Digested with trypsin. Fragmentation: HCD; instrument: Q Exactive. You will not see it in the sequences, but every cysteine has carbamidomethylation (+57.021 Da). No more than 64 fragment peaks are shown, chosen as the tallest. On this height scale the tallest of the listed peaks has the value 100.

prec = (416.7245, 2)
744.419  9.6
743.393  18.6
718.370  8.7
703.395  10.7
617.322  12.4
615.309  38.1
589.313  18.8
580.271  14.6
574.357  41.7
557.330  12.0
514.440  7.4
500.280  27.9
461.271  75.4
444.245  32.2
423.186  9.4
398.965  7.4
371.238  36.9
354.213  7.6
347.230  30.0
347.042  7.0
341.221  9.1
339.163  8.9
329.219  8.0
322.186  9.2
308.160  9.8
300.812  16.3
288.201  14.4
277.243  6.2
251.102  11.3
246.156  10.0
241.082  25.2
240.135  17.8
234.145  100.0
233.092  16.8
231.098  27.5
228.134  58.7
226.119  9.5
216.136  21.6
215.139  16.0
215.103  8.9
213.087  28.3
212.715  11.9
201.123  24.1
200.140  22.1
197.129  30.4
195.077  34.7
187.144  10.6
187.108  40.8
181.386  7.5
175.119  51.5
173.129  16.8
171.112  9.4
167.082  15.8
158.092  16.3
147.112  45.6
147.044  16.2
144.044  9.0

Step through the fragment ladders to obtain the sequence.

The precursor m/z of 416.7245 at charge 2+ translates to a neutral mass of 831.434 Da.

y series, read from the C-terminus, starting from water plus a proton (19.018):
y1 147.112: +128.094 = K
y2 234.145: +87.033 = S
y3 347.230: +113.085 = L/I
y4 461.271: +114.041 = N
y5 574.357: +113.086 = L/I
y6 703.395: +129.038 = E
Delta mass, final y ion to intact peptide (MH+): 129.05 = E

matched_peptide = EEINLSK; calculated_mass = 831.434 Da. The ladders do not distinguish L from I.

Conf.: 99%
Interpreted peaks:
- 147.112: y(1)
- 234.145: y(2)
- 347.230: y(3)
- 461.271: y(4)
- 574.357: y(5)
- 703.395: y(6)
- 216.136: y(2)-H2O
- 329.219: y(3)-H2O
- 444.245: y(4)-NH3
- 557.330: y(5)-NH3
- 241.082: b(2)-H2O
- 231.098: a(2)